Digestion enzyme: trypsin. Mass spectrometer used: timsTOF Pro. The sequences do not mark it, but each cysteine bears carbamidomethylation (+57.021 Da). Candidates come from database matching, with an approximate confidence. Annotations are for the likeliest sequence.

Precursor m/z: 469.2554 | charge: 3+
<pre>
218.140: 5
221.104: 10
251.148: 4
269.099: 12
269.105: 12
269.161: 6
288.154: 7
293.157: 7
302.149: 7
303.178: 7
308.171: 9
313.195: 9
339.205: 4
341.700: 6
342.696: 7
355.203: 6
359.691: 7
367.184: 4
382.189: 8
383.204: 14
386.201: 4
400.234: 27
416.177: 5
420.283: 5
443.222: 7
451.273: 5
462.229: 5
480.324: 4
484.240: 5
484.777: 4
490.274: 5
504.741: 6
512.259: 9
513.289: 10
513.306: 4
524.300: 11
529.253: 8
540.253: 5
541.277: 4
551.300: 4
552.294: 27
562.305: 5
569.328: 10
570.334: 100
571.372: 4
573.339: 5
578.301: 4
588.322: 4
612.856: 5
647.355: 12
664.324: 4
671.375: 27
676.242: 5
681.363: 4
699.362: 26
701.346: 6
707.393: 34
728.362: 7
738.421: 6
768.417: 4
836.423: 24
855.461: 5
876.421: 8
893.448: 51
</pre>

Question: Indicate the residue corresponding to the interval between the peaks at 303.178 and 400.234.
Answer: Delta = 97.056; match: proline (P) (residue mass 97.053).

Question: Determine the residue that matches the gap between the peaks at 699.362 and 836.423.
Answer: Subtraction gives 137.061, which matches the residue mass of histidine (H) (137.059).

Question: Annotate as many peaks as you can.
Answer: 303.18: y(3) +GAR; 400.23: y(4) +P; 570.33: y(6) +GL; 707.39: y(7) +H; 569.33: y(11)++; 269.11: b(2) +HM; 382.19: b(3) +L; 552.29: b(5) +GL; 699.36: b(6) +F; 836.42: b(7) +H; 893.45: b(8) +G; 383.20: y(4)-NH3; 524.30: a(5); 308.17: HGL internal

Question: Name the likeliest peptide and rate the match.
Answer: HMLGLFHGLPGAR
How sure: very strong, 99%

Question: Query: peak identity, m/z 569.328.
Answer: That's y(11)++ at m/z 569.328, in other words the last 11 residues (LGLFHGLPGAR), charge 2+.

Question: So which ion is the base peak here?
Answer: Peak m/z 570.334 -> y(6): the last 6 residues (GLPGAR), charge 1+.